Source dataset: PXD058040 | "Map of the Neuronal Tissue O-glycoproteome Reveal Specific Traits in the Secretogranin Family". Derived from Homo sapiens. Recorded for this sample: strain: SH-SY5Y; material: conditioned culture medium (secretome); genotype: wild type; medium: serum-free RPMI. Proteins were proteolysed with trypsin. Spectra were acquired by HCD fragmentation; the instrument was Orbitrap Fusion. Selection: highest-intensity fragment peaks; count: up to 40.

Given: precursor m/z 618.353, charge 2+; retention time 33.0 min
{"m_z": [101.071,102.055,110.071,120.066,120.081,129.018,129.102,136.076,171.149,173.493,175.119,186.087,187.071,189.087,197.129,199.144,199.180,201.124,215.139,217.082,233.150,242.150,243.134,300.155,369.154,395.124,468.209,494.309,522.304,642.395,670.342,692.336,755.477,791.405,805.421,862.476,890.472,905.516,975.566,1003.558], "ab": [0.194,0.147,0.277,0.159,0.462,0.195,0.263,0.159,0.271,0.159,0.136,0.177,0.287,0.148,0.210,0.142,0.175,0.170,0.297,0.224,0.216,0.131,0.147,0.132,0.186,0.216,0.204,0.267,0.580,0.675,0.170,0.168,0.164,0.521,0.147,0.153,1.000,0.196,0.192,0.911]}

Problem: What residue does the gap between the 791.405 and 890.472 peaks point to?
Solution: Observed 99.067, residue mass 99.068, matched to valine (V).

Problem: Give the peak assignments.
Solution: y1-H2O at 102.055; imm(H) at 110.071; y1 at 120.066; a2 at 171.149; b2 at 199.144; y2-H2O at 215.139; y2 at 233.150; a5 at 494.309; b5 at 522.304; b8 at 791.405; a9 at 862.476; b9 at 890.472; a10 at 975.566; b10 at 1003.558

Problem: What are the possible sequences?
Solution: VVSVHPGDVLIT
Estimated confidence: 99%

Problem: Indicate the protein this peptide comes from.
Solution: Dopamine beta-hydroxylase (DBH, P09172), residues 453 to 464.

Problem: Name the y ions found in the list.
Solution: y1 and y2.